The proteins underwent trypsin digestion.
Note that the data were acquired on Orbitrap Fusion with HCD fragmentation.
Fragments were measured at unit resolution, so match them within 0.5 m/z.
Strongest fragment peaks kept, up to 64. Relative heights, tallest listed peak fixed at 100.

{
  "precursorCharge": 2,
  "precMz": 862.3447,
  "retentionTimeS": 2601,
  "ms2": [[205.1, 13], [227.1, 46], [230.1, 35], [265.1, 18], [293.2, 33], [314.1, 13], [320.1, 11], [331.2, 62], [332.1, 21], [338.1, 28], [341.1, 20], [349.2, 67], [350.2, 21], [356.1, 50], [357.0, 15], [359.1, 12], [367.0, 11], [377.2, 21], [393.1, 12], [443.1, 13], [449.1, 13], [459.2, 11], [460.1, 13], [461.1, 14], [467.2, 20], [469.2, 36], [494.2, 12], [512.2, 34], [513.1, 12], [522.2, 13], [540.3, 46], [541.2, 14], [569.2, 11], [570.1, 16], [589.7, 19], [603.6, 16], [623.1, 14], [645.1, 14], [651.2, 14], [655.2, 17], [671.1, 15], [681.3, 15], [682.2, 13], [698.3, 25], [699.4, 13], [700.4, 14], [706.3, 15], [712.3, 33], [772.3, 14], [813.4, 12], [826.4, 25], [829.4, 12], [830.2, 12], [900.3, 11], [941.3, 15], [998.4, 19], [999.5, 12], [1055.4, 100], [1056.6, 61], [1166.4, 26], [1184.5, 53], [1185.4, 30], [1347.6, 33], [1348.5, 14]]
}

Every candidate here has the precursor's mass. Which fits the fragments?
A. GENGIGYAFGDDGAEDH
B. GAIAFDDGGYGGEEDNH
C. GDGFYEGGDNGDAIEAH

The answer is C, GDGFYEGGDNGDAIEAH.

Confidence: 99%
Labelled peaks: 227.1 is y2 | 356.1 is y3 | 469.2 is y4 | 540.3 is y5 | 655.2 is y6 | 712.3 is y7 | 826.4 is y8 | 941.3 is y9 | 998.4 is y10 | 1055.4 is y11 | 1184.5 is y12 | 1347.6 is y13 | 230.1 is b3 | 377.2 is b4 | 338.1 is y3-H2O | 359.1 is b4-H2O | 522.2 is b5-H2O | 651.2 is b6-H2O | 1166.4 is b12-H2O | 349.2 is a4 | 698.3 is a7 | 357.0 is y3+i | 541.2 is y5+i | 999.5 is y10+i | 1056.6 is y11+i | 1185.4 is y12+i | 1348.5 is y13+i